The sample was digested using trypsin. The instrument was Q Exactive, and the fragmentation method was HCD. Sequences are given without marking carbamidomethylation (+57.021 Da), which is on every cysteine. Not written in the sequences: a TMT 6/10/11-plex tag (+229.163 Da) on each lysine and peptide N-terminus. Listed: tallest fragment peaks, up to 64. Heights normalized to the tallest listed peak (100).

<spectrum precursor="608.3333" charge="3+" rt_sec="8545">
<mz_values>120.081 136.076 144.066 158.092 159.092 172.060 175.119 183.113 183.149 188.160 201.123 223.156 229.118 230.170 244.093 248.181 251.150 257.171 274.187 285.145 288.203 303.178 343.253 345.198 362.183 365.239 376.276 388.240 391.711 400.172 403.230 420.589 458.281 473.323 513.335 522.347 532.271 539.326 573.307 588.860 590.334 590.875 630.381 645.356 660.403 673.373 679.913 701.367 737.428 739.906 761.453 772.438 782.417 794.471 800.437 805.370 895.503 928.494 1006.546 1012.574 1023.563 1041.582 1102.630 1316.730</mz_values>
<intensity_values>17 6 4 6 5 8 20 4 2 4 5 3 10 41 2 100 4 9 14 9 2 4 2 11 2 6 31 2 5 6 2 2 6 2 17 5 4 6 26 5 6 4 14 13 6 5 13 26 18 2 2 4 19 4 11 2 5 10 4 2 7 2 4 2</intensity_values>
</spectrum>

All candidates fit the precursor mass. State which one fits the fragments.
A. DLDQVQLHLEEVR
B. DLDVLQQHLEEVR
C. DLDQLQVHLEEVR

Final answer: A, DLDQVQLHLEEVR. b and y ions matched to peaks: 17 for A, 12 for B and 13 for C.

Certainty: almost certain, 99%
What each peak is: 230.170: whole tag | 701.367: b_4 | 573.307: b_3 | 175.119: y_1 | 782.417: y_6 | 274.187: y_2 | 645.356: y_5 | 800.437: b_5 | 345.198: b_1 | 928.494: b_6 | 1023.563: y_8 | 458.281: b_2 | 158.092: y_1-NH3 | 895.503: y_7 | 391.711: y_6++ | 673.373: a_4 | 532.271: y_4 | 772.438: a_5 | 403.230: y_3 | 1041.582: b_7 | 739.906: y_12++